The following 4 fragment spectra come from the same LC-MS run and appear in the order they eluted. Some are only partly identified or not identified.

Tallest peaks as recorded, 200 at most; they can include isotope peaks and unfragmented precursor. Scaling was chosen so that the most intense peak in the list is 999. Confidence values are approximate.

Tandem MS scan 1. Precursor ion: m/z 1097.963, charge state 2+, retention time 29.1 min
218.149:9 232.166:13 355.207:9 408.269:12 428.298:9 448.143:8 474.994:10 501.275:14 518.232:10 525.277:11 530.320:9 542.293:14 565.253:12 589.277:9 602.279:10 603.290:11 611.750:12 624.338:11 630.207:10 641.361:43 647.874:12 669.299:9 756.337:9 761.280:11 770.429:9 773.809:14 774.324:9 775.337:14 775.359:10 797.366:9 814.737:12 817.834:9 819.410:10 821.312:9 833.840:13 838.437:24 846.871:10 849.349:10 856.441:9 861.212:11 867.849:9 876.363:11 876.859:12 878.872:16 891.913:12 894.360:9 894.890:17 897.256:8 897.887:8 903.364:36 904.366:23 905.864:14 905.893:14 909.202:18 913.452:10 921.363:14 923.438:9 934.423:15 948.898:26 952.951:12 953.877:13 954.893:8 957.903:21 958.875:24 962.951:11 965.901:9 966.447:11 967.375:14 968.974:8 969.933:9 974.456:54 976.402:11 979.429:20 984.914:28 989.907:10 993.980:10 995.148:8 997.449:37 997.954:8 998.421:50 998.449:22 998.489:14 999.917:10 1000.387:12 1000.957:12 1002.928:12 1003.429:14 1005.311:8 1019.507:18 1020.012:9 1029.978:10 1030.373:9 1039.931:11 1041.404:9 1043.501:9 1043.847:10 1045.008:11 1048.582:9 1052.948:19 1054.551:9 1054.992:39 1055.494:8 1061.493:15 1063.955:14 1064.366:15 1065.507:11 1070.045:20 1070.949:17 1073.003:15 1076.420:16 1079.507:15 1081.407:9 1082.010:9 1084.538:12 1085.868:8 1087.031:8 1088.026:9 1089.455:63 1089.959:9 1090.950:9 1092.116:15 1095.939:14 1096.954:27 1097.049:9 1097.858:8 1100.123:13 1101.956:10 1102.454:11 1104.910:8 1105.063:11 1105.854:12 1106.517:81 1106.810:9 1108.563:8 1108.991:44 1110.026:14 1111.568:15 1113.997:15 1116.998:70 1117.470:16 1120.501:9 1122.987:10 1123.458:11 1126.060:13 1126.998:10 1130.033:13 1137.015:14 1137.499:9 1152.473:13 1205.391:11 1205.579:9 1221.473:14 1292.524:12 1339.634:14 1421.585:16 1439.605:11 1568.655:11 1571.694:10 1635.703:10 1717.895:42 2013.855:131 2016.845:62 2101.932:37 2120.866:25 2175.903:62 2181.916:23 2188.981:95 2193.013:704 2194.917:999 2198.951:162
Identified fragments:
mz,ion
602.279,y5
756.337,b7-H2O
774.324,y7
867.849,b17-NH3++
876.363,b17++
876.859,b17++ isotope
903.364,y8
904.366,y8 isotope
948.898,b18-H2O++
957.903,b18++
974.456,b9
998.421,b19-H2O++
1043.501,b10-H2O
1061.493,b10
1089.455,precursor-NH3++
1089.959,precursor-NH3++ isotope
1221.473,y11
1421.585,b13
2013.855,b19
2194.917,precursor
Proposed peptides: {"MKDGENVTVSC(cam)AEGDTGYVY": "moderate"}

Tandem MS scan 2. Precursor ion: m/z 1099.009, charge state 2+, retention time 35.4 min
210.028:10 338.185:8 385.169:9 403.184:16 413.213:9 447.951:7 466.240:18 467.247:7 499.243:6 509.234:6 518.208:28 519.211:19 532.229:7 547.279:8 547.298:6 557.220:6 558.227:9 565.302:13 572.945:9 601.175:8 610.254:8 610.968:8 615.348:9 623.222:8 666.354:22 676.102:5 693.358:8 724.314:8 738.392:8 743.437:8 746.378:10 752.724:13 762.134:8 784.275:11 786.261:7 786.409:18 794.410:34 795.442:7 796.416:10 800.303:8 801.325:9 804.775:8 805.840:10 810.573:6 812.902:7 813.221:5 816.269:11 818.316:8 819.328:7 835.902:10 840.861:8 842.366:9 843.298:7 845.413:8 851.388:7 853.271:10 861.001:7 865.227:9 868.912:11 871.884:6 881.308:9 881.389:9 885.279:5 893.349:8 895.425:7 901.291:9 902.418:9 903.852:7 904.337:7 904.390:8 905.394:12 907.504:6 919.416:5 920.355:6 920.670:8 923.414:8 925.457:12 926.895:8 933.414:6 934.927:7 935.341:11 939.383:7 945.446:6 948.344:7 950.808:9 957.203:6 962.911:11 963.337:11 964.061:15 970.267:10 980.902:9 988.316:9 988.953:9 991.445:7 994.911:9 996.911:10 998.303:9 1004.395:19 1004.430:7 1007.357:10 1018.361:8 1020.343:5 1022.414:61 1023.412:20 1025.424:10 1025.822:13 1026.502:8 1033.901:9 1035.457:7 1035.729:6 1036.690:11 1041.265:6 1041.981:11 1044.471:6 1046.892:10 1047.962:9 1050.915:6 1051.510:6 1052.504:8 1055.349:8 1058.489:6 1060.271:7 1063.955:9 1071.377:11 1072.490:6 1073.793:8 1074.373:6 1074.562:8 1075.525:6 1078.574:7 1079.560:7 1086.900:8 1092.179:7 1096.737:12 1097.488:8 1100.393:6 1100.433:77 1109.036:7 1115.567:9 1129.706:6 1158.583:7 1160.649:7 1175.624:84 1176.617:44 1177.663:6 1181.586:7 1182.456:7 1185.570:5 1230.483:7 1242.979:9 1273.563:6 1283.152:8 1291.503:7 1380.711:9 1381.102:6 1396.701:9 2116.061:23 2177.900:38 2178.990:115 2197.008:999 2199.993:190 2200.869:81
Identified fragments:
mz,ion
338.185,y2
385.169,b4-H2O
403.184,b4
466.240,y3
467.247,y3 isotope
518.208,b5
519.211,b5 isotope
547.298,y4-H2O
557.220,b6-H2O
565.302,y4
666.354,y5
794.410,y7
800.303,b8-H2O
818.316,b8
907.504,y8
1004.395,b10-H2O
1022.414,b10
1023.412,b10 isotope
1078.574,y10
1158.583,y11-NH3
1175.624,y11
1176.617,y11 isotope
2197.008,precursor
Proposed peptides: {"LSSDDGDQGFPGNLGATVQYR": "strong"}
Elemental formula: C93H141N27O35

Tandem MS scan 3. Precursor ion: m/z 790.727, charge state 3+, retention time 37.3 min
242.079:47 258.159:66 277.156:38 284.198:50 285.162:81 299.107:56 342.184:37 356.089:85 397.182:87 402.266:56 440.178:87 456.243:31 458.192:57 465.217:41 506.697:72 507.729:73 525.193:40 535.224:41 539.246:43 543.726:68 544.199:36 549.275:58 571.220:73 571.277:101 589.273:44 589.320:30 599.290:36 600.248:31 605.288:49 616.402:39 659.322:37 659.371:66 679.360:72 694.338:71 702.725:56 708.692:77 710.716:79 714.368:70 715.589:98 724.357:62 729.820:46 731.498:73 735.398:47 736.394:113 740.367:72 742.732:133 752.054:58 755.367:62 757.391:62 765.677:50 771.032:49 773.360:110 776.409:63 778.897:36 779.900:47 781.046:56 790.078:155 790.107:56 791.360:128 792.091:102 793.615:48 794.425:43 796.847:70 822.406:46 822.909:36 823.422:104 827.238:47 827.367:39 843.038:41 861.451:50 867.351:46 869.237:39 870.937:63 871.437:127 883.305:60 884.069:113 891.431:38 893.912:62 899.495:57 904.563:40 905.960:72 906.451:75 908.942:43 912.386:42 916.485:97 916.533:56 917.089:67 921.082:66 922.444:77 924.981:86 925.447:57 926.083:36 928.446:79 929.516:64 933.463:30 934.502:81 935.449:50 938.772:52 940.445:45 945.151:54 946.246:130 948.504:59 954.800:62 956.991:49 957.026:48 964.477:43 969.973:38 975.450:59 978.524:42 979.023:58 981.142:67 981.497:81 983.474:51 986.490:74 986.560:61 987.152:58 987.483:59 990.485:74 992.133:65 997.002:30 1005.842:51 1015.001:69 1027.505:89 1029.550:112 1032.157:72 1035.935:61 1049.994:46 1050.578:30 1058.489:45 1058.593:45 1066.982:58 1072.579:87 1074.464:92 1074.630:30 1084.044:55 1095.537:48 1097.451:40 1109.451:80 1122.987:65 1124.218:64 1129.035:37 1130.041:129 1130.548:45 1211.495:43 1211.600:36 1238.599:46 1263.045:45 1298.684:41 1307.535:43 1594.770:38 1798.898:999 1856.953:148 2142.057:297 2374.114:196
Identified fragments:
mz,ion
440.178,b4-H2O
458.192,b4
571.277,b5
714.368,y12++
778.897,y13++
822.406,y14++
822.909,y14++ isotope
871.437,y7
891.431,b17++
956.991,y17++
975.450,b18-H2O++
1129.035,y20++
2142.057,y19
Proposed peptides: {"LDNDIGVSEATRIDPNAWVER": "moderate"}

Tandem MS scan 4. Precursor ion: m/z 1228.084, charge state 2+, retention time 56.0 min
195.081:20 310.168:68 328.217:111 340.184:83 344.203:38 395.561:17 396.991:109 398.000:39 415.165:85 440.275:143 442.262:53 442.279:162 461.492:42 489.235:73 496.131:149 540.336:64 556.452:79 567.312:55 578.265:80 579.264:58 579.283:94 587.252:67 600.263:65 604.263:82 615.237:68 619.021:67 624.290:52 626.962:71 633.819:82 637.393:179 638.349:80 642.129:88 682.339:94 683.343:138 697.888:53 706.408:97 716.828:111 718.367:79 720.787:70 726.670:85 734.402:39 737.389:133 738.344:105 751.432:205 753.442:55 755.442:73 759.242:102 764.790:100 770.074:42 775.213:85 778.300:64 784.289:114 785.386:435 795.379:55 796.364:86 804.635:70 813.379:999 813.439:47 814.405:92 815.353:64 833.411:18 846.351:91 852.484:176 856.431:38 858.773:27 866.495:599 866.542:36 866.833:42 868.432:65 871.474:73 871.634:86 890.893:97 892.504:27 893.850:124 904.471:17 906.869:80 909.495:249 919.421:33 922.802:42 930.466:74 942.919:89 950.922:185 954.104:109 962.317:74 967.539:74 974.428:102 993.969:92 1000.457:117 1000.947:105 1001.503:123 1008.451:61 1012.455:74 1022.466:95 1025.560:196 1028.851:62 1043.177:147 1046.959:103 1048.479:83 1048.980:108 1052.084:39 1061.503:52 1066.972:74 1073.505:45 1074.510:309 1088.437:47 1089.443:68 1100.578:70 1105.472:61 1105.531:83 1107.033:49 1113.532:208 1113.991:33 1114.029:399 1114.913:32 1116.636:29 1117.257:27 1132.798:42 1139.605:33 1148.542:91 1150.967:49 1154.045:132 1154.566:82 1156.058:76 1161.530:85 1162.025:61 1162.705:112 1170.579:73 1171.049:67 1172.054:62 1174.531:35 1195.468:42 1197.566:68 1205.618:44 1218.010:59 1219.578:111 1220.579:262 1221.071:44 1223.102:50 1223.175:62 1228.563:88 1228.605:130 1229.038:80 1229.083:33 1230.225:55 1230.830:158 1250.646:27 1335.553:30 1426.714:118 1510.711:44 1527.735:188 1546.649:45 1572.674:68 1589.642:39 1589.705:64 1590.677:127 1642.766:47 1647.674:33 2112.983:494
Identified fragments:
mz,ion
340.184,PIE internal
442.262,y4
567.312,b5
637.393,PVDIVL internal
682.339,b6
751.432,y7-H2O
785.386,a7
795.379,b7-H2O
796.364,b7-NH3
813.379,b7
866.495,y8
967.539,y9
1073.505,b9
1219.578,precursor-NH3++
1527.735,y14-H2O
1572.674,b14-NH3
1642.766,y15
2112.983,b19
Proposed peptides: {"INPIEDMPYDENGTPVDIVLNP": "weak"}

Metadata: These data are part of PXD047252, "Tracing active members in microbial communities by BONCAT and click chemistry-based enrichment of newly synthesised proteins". The study's record names Saccharomyces cerevisiae and Escherichia coli str. K-12 substr. W3110. The study develops a workflow to enrich newly synthesised proteins labelled by BONCAT (azidohomoalanine) using click chemistry and streptavidin affinity capture for metaproteomics. It was tested on a mixture of AHA-labelled E. coli shifted from glucose to lactose and unlabelled yeast. It was then applied to a laboratory biogas reactor community shifted from glucose to ethanol. Sample details: extract: newly synthesised protein eluate (amino acid-blocked streptavidin beads). The protein sample was treated with trypsin for digestion. Spectra from Bruker Daltonics timsTOF series.